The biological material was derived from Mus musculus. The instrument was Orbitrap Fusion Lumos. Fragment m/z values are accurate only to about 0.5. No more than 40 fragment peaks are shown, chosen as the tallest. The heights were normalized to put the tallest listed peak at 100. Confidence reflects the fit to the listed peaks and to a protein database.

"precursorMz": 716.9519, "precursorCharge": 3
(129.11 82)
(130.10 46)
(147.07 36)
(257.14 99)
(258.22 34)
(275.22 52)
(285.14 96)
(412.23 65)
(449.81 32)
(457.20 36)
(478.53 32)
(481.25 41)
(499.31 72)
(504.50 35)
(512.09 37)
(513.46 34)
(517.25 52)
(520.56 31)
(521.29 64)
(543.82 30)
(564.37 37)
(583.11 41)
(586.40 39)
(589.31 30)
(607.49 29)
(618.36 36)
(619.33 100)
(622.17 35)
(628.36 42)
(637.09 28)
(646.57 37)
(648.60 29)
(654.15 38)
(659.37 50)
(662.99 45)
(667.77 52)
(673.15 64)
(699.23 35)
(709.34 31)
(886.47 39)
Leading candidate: HFYSSSES(ph)EEEEESHKK, fairly high, 90%
PTMs: phosphorylation on S8
Formula: C87H126N23O39P
Calculated mass: 2147.8321 Da
Precursor mass error: +0.8 ppm
Share of listed intensity explained: 40%
Protein: SH3-containing GRB2-like protein 3-interacting protein 1 (Sgip1, Q8VD37)
Position in protein: 100-116
Protein's organism: Mus musculus
Neutral mass: 2147.834 Da
Order not shown by the fragments: H1-F2, Y3-S5, E7-E10
Fragment annotation: 147.07 = y1, 275.22 = y2, 412.23 = y3, 499.31 = y4, 628.36 = y5, 886.47 = y7, 285.14 = b2, 622.17 = b5, 709.34 = b6, 129.11 = y1-H2O, 607.49 = y10-H3PO4++, 517.25 = b4-H2O, 257.14 = a2